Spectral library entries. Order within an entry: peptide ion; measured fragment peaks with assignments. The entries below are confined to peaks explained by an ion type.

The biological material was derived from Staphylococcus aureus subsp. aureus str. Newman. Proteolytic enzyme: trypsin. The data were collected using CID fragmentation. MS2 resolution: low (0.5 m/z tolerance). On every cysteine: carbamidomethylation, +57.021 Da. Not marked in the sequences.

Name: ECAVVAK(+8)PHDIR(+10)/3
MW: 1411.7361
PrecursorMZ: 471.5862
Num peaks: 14
272.04 15 b2-H2O
298.19 80 y2
324.26 8 y5++
343.06 56 b3-H2O
427.81 89 y7++
442.18 47 b4-H2O
443.29 8 b4-H2O isotope
460.05 12 b4
477.21 100 y8++
526.77 75 y9++
541.28 23 b5-H2O
558.36 30 b10++
562.30 87 y10++
647.39 38 y5
Certainty: 0.99

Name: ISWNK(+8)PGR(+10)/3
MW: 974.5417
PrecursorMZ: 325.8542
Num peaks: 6
173.21 4 a2
201.13 7 b2
295.20 4 y5++
339.29 4 y3
388.19 61 y6++
431.75 100 y7++
Certainty: 0.90

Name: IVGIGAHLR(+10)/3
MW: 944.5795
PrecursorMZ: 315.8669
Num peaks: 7
185.13 15 y1
213.11 13 b2
282.16 3 y5++
298.15 4 y2
367.21 100 y7++
416.72 19 y8++
563.40 2 y5
Certainty: 0.99

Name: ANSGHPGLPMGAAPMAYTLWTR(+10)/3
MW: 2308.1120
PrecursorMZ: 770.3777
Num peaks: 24
472.38 11 y3
545.77 13 b12++
567.48 14 y4-H2O
575.01 100 y9++
581.49 48 b13++
585.46 11 y4
610.54 11 y10++
686.56 14 y5
731.16 28 b16++ or y13-H2O++
788.72 5 y14++
812.66 10 b17++
849.59 21 y6
850.59 9 y6 isotope
862.89 14 b18++
919.76 13 b19++
920.67 17 y7
921.79 6 y7 isotope
1012.87 6 b20++
1051.74 6 y8
1090.62 7 b12
1148.74 57 y9
1149.79 25 y9 isotope
1161.68 36 b13
1162.72 15 b13 isotope
Certainty: 0.99